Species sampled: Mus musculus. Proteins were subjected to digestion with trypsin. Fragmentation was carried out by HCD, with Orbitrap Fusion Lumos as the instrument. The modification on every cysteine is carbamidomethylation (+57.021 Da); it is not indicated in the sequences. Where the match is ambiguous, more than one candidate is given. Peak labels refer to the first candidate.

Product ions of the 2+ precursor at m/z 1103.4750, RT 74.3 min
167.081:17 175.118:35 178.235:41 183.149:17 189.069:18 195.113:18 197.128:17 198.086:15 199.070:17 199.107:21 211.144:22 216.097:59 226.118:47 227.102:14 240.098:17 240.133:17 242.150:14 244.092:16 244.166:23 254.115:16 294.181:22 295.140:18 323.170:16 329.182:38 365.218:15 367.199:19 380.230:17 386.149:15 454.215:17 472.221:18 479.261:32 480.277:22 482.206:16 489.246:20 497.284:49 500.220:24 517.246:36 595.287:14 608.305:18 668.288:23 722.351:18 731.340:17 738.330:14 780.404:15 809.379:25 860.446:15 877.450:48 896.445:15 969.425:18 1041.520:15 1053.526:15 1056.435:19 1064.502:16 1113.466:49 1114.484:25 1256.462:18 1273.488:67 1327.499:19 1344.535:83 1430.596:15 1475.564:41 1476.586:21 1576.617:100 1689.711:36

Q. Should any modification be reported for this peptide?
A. No modification to report.

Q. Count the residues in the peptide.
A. 20 residues in total.

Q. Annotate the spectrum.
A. 189.07 is b2 | 198.09 is internal-SQ-H2O | 216.10 is internal-SQ | 242.15 is internal-QL | 244.09 is internal-NE | 294.18 is y2 | 329.18 is internal-SQL | 365.22 is y3 | 386.15 is b4-H2O | 479.26 is y4 | 489.25 is a5 | 500.22 is b5-NH3 | 517.25 is b5 | 608.31 is y5 | 722.35 is y6 | 809.38 is y7 | 1056.44 is y9 | 1113.47 is y10 | 1256.46 is y11-NH3 | 1273.49 is y11 | 1327.50 is y12-NH3 | 1344.54 is y12 | 1475.56 is y13 | 1576.62 is y14 | 1689.71 is y15

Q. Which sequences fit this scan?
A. GMSQLITMACGSCSNENAFK
How sure: 0.99

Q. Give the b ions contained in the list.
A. b2 and b5.

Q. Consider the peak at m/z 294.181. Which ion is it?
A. The ion at m/z 294.181 is y2, corresponding to the last 2 residues (FK), charge 1+.

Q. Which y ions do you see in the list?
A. y2, y3, y4, y5, y6, y7, y9, y10, y11, y12, y13, y14 and y15.